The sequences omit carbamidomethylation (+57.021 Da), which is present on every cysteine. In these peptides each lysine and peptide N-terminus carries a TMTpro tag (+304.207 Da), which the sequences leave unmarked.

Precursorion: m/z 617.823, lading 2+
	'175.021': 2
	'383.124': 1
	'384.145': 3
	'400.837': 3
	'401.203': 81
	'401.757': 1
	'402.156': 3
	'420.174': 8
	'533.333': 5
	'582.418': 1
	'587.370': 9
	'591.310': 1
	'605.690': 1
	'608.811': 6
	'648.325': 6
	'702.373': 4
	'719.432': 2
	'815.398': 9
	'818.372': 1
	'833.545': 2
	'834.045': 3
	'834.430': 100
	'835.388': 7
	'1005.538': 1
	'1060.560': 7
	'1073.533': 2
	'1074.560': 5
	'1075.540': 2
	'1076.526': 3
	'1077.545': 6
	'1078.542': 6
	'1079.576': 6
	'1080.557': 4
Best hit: DLWDPER - very high
Calculated mass: 1233.6314 Da; Source protein: Putative secreted protein (KY5_5925c, A0A291QHM0); Location: 113-119; Taxon: Streptomyces formicae; Neutral mass: 1233.631 Da
Explained peaks:
401.203  y3
815.398  y6
533.333  b2
719.432  b3
834.430  b4
1060.560  b6
608.811  prec-H2O++

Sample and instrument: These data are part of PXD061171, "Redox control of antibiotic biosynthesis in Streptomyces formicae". The sample derives from Streptomyces formicae. Sample conditions: material: whole-cell biomass; medium: SFM agar; time: 5 days growth. Proteolysis: trypsin. Spectra were recorded on Orbitrap Eclipse using CID fragmentation.